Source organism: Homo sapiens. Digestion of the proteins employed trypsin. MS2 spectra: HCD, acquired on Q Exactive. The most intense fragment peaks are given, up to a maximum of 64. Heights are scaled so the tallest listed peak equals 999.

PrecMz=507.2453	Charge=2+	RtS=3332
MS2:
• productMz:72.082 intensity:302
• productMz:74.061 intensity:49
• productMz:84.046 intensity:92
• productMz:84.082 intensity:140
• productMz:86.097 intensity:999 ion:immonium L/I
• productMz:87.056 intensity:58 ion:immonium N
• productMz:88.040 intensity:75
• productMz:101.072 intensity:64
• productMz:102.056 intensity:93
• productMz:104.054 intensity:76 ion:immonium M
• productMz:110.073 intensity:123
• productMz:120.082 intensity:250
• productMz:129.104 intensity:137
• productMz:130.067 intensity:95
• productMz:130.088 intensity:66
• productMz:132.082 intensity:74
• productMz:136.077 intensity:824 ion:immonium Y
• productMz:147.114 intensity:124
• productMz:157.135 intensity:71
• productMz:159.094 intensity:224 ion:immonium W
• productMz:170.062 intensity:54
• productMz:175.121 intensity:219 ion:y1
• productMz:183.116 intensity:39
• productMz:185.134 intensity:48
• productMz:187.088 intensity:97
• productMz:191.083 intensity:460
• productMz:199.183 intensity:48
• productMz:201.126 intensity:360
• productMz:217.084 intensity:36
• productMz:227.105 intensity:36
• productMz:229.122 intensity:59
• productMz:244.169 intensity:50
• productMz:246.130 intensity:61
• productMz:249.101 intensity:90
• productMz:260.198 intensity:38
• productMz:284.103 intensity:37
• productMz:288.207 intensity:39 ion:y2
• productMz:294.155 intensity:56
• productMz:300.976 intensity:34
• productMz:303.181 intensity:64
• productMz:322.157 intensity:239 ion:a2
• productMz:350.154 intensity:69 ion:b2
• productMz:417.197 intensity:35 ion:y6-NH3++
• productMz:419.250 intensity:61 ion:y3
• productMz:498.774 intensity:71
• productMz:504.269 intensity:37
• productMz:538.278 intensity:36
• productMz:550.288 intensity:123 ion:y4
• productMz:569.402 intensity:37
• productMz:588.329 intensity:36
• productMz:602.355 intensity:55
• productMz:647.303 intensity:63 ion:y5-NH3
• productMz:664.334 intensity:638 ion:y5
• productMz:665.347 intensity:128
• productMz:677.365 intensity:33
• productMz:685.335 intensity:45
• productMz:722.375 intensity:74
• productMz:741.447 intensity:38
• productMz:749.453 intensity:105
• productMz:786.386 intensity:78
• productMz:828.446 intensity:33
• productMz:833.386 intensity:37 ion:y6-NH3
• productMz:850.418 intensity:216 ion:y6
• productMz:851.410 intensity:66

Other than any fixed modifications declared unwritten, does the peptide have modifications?
No, none.

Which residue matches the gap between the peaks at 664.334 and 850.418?
Peak-to-peak difference 186.084; matches tryptophan (W), residue mass 186.079.

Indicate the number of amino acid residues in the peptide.
7 amino acid residues.

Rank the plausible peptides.
YWNMMLR [confident, 99%]

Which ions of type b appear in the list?
b2.

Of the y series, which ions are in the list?
y1, y2, y3, y4, y5 and y6.

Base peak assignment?
Ion: immonium L/I. m/z: 86.097. Corresponds to the immonium ion of leucine or isoleucine.

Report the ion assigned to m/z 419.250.
m/z: 419.250 | Ion: y3 | Description: the last 3 residues (MLR), charge 1+